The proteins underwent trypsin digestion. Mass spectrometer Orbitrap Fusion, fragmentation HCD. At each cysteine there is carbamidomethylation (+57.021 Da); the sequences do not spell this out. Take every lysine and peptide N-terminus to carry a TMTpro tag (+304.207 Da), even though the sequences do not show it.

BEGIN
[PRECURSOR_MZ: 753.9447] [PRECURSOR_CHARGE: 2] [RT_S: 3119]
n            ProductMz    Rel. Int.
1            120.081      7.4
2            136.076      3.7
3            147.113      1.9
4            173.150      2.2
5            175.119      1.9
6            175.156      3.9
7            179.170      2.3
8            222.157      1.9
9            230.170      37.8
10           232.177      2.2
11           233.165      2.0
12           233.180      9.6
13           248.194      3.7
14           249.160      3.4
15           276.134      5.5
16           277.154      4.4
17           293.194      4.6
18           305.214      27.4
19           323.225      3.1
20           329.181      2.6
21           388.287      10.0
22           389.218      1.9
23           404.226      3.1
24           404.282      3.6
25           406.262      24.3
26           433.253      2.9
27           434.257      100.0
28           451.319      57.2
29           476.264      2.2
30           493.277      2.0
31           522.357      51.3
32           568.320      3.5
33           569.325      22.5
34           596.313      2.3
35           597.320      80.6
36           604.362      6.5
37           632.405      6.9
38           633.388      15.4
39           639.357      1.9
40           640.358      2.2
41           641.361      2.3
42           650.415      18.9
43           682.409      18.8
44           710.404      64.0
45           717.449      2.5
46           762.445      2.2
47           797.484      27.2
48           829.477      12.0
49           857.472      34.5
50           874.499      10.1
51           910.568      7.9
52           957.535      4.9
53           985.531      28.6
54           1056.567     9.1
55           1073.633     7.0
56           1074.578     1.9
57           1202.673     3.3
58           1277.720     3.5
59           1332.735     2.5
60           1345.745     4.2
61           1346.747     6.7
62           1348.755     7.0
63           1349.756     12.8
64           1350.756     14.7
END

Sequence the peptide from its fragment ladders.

Precursor m/z 753.9447, charge 2+, neutral mass 1505.875 Da.

y ions in order from the C-terminus, measured from water plus a proton (19.018):
y1 451.319: +432.301 = K(+304.21)
y2 522.357: +71.038 = A
y3 650.415: +128.058 = Q
y4 797.484: +147.069 = F
y5 910.568: +113.084 = L/I
y6 1073.633: +163.065 = Y
From the last y ion up to MH+: 433.25 = E with the terminal +304.21

b ions: N-terminus first, starting mass one proton (1.007):
b1 434.257: +433.250 = E with the terminal +304.21
b2 597.320: +163.063 = Y
b3 710.404: +113.084 = L/I
b4 857.472: +147.068 = F
b5 985.531: +128.059 = Q
b6 1056.567: +71.036 = A
MH+ minus water minus the last b ion: 432.30 = K(+304.21)

Calculated mass 1505.874 Da; matched peptide EYLFQAK. Caveat: nothing in these steps tells L from I.

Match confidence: 99%
Peak annotations: 120.081 = imm F | 136.076 = imm Y | 249.160 = internal YL-CO | 276.134 = internal FQ | 277.154 = internal YL | 305.214 = tag ion | 389.218 = internal LFQ | 406.262 = a1 | 434.257 = b1 | 451.319 = y1 | 522.357 = y2 | 569.325 = a2 | 597.320 = b2 | 632.405 = y3-H2O | 633.388 = y3-NH3 | 650.415 = y3 | 682.409 = a3 | 710.404 = b3 | 797.484 = y4 | 829.477 = a4 | 857.472 = b4 | 910.568 = y5 | 957.535 = a5 | 985.531 = b5 | 1056.567 = b6 | 1073.633 = y6